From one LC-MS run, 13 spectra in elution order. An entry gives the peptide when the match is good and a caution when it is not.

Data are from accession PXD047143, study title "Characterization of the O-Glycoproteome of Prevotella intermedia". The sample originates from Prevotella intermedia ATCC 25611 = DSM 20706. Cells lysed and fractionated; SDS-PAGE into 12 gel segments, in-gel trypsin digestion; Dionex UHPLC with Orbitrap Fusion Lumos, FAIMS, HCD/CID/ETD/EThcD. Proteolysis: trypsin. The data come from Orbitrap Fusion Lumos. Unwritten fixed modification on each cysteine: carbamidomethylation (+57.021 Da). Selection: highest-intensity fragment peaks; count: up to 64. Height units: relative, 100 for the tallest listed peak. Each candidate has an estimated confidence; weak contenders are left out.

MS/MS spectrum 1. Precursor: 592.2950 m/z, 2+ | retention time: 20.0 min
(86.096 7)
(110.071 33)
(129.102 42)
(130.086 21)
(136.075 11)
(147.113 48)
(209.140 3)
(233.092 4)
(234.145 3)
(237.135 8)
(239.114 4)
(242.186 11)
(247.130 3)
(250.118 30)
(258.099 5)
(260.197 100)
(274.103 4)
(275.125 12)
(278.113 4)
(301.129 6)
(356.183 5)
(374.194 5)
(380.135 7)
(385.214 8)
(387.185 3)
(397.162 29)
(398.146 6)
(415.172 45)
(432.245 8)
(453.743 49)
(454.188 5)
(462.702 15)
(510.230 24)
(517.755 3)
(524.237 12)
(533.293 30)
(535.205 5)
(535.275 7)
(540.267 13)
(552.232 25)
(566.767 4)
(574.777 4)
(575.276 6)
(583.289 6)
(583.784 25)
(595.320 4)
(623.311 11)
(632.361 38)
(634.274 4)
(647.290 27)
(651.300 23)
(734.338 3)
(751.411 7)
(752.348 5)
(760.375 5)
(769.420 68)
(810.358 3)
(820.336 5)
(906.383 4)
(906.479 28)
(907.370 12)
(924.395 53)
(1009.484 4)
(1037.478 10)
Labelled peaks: -
Leading candidate: not identified

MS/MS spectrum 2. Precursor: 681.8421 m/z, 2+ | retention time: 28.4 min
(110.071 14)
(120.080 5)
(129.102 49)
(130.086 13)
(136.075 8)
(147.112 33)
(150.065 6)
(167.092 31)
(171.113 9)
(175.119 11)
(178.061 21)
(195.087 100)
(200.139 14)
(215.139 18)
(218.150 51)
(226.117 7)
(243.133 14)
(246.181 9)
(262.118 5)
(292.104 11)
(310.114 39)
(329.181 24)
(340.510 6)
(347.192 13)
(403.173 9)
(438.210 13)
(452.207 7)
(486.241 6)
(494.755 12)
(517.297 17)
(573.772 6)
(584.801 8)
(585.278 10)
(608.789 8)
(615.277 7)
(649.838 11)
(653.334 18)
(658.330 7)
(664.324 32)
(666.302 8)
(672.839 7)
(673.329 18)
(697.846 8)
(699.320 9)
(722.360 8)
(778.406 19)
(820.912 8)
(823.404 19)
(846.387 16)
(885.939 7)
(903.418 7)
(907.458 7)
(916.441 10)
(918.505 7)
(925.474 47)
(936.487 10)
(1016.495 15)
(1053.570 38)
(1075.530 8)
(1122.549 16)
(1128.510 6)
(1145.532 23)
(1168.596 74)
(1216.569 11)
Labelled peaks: -
Leading candidate: unknown

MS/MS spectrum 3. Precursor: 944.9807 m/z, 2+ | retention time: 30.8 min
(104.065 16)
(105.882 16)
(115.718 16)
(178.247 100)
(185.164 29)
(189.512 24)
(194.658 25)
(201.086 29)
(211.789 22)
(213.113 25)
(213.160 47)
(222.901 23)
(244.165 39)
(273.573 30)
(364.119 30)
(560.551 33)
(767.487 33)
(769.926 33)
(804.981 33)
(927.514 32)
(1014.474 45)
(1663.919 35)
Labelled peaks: -
Leading candidate: no peptide assigned

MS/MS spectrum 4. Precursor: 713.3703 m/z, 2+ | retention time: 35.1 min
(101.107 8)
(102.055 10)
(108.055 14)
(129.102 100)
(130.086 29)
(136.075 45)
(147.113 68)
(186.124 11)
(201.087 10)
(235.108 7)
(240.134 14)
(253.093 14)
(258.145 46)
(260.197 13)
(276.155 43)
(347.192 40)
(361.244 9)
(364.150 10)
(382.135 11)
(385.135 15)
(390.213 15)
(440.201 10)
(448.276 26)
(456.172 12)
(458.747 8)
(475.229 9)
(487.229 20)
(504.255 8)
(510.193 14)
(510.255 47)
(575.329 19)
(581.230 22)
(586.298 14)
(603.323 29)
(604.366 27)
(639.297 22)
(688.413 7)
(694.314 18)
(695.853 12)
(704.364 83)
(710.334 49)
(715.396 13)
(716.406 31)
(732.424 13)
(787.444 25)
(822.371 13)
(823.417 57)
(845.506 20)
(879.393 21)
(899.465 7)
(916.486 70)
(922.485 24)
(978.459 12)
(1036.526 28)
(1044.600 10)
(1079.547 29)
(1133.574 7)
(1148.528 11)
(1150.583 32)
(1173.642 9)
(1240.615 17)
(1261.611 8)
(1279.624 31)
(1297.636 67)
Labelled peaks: -
Leading candidate: no confident match

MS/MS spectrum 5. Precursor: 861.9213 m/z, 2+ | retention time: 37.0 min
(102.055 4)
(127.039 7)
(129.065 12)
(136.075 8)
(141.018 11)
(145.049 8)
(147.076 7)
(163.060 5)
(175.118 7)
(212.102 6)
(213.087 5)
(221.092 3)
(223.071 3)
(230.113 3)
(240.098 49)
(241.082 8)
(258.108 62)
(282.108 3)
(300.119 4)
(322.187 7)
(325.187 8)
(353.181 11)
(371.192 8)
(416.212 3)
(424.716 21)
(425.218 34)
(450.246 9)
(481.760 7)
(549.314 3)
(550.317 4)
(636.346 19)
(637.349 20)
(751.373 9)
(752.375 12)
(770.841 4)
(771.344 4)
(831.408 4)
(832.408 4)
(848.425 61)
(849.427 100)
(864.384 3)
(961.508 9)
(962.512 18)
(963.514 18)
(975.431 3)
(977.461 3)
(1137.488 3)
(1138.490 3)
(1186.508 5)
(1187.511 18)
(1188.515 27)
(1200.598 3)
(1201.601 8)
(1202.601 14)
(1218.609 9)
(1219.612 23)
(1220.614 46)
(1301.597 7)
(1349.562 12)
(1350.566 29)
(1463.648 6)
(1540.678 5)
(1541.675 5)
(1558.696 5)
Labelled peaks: -
Leading candidate: unassigned

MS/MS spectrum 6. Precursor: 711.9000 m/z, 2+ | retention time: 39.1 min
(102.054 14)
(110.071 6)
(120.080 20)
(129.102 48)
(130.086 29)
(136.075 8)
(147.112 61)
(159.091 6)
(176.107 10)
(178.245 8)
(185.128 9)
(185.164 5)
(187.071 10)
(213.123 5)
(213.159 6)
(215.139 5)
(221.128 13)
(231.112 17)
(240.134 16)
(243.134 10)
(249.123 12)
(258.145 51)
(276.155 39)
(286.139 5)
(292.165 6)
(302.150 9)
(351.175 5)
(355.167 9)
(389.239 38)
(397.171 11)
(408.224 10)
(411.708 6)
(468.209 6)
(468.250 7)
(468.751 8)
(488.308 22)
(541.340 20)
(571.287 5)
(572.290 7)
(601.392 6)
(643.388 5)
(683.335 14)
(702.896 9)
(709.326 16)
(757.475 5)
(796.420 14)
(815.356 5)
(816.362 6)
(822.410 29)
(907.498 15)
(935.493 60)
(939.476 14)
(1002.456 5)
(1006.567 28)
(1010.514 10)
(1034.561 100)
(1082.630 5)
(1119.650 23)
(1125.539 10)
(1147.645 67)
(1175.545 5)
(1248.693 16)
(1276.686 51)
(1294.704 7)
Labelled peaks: -
Leading candidate: not identified

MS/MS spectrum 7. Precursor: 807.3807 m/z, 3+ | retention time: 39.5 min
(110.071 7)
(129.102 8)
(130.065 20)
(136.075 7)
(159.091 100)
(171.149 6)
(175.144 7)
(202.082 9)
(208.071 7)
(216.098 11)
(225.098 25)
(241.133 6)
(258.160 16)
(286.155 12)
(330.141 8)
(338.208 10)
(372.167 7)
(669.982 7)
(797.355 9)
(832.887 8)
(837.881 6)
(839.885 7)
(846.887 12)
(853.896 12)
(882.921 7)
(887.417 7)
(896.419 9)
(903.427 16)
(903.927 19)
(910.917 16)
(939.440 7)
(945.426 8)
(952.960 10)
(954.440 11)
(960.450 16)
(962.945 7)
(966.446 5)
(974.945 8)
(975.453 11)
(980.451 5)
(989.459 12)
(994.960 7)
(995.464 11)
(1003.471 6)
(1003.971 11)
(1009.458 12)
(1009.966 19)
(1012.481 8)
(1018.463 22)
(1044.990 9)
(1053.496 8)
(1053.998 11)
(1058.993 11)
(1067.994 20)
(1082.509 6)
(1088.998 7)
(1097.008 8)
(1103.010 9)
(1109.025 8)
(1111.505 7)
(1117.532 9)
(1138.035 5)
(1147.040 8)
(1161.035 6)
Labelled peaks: -
Leading candidate: unknown

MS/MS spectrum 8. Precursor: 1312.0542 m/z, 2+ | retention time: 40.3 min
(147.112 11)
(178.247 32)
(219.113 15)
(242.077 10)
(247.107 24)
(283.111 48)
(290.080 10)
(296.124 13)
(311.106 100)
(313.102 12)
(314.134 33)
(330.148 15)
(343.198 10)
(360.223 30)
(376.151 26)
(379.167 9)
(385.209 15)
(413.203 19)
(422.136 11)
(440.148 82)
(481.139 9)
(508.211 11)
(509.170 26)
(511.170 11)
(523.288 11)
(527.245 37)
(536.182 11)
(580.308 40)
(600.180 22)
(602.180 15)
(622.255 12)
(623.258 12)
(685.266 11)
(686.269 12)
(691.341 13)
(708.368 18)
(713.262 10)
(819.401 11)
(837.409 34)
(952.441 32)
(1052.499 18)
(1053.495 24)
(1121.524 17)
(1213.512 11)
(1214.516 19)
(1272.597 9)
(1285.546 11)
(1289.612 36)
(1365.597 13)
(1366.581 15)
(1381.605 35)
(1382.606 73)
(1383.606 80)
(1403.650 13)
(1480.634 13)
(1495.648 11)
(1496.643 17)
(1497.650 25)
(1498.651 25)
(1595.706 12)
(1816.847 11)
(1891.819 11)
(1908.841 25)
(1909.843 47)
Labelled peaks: -
Leading candidate: no reliable match

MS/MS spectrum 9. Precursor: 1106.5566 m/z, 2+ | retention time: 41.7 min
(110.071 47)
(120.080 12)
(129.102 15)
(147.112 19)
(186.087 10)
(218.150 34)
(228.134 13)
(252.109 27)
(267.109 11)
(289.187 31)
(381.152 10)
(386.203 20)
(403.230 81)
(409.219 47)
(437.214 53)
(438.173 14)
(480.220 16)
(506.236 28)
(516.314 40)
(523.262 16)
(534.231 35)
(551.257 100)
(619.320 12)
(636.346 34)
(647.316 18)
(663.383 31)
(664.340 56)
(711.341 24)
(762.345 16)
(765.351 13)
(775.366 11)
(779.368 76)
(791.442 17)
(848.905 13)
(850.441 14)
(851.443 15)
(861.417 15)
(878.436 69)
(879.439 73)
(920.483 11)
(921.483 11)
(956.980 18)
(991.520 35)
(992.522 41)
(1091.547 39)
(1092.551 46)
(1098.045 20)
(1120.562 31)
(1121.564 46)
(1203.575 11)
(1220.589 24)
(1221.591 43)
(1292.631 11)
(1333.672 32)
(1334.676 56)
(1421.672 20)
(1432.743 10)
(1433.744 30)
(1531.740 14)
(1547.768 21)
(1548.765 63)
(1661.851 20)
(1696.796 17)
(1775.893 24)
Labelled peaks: 147.112 is y1 +K, 218.150 is y2 +A, 289.187 is y3 +A, 403.230 is y4 +N, 516.314 is y5 +I, 663.383 is y6 +F, 791.442 is y7 +Q, 920.483 is y8 +E, 1091.547 is y10 +GN, 1220.589 is y11 +E, 1333.672 is y12 +L, 1432.743 is y13 +V, 1547.768 is y14 +D, 437.214 is b4, 551.257 is b5 +N, 664.340 is b6 +I, 779.368 is b7 +D, 878.436 is b8 +V, 991.520 is b9 +L, 1120.562 is b10 +E, 129.102 is y1-18, 386.203 is y4-17, 879.439 is y16-17^2, 534.231 is b5-17, 647.316 is b6-17, 762.345 is b7-17, 861.417 is b8-17, 409.219 is a4, 523.262 is a5, 636.346 is a6, 850.441 is a8, 186.087 is internal NA, 228.134 is internal NI, 252.109 is internal HN, 267.109 is internal EH, 381.152 is internal EHN, 438.173 is internal GEHN, 480.220 is internal HNID, 110.071 is Imm-H, 120.080 is Imm-F, 851.443 is a8+i, 921.483 is y8+i, 992.522 is b9+i, 1092.551 is y10+i, 1121.564 is b10+i, 1221.591 is y11+i, 1334.676 is y12+i, 1433.744 is y13+i, 1548.765 is y14+i
Leading candidate: LGEHNIDVLEGNEQFINAAK with an M+1 precursor
Certainty: strong
Monoisotopic mass: 2210.0968 Da

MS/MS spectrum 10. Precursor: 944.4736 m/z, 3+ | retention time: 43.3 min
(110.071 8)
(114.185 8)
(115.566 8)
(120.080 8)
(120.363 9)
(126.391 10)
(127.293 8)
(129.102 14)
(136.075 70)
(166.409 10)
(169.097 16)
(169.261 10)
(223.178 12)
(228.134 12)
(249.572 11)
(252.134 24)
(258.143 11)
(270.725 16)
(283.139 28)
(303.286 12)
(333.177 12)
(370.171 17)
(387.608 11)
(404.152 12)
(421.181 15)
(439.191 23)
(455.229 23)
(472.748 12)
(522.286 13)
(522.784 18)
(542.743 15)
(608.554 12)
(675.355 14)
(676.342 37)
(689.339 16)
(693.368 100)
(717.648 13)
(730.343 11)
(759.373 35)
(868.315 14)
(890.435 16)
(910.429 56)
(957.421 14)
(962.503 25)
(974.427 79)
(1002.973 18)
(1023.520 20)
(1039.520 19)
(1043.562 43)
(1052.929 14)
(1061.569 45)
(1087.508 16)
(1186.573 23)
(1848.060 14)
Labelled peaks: -
Leading candidate: no confident match

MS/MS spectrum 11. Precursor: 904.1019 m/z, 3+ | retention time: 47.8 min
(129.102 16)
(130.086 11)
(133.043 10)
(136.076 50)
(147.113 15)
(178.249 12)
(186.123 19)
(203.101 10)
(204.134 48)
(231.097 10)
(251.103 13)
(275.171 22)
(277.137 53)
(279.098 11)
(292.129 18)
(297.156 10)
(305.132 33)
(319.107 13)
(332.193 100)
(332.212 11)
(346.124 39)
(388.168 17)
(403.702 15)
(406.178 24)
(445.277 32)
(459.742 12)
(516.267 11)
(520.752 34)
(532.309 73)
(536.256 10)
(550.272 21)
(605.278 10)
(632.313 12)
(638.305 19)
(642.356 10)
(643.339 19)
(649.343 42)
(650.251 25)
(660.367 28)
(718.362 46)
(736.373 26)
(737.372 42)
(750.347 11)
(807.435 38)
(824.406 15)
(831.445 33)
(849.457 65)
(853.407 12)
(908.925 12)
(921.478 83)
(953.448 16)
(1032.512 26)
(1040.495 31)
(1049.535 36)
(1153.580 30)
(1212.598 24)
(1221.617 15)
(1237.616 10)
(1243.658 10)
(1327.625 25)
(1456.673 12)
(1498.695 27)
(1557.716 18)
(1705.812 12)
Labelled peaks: 403.702 is y6^2, 953.448 is y7 +F, 1040.495 is y8 +S, 520.752 is y8^2, 1153.580 is y9 +L, 824.406 is y13^2, 1557.716 is b13, 136.076 is Imm-Y
Leading candidate: GYEYVINHSIFSFLSFMEQKDR
Certainty: weak

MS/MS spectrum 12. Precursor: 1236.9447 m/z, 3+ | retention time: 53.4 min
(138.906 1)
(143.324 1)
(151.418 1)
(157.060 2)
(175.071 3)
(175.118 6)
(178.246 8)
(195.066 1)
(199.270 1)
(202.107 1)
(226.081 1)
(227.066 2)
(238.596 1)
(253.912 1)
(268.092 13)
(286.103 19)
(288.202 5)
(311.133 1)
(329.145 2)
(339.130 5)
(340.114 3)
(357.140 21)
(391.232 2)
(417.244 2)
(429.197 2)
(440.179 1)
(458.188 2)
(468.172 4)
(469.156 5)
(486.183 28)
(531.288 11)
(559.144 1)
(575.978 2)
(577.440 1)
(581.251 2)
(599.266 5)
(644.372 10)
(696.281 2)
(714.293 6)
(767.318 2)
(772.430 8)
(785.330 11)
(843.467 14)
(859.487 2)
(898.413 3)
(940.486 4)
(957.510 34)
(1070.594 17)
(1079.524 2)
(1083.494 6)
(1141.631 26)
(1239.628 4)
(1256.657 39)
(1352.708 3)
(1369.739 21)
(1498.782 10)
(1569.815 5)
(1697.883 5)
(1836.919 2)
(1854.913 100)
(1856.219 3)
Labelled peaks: -
Leading candidate: unidentified

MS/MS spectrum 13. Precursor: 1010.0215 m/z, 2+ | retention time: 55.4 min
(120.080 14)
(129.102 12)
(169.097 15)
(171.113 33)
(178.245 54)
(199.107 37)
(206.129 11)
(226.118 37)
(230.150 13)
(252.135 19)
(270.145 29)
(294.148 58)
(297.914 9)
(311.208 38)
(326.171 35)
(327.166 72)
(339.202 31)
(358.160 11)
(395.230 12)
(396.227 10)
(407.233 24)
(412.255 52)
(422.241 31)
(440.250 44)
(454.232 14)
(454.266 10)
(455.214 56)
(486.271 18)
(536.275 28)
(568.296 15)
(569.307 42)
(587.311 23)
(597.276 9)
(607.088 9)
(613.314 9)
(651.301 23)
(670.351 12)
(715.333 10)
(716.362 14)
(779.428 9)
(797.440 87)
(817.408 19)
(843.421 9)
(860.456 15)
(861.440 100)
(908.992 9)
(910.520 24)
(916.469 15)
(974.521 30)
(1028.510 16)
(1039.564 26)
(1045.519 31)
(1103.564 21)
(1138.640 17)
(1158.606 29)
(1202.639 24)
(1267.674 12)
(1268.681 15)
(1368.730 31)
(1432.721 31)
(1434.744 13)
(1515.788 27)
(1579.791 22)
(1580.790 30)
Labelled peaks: 294.148 is y2 +M[Oxidation]K, 407.233 is y3 +I, 536.275 is y4 +E, 860.456 is y7 +PIN, 199.107 is b2 +TP, 270.145 is b3 +A, 327.166 is b4 +G, 440.250 is b5 +L, 817.408 is b8 +FTE, 916.469 is b9 +V, 1045.519 is b10 +E, 1158.606 is b11 +L, 1368.730 is b13 +PI, 129.102 is y1-18, 230.150 is y2-64, 843.421 is y7-17, 252.135 is b3-18, 422.241 is b5-18, 569.307 is b6-18, 670.351 is b7-18, 171.113 is a2, 412.255 is a5, 226.118 is internal PAG, 339.202 is internal PAGL, 358.160 is internal EVE, 454.232 is internal PINE, 486.271 is internal PAGLF, 120.080 is Imm-F
Leading candidate: TPAGLFTEVELPINEIM[Oxidation]K with an M+1 precursor
Certainty: strong
Monoisotopic mass: 2017.0442 Da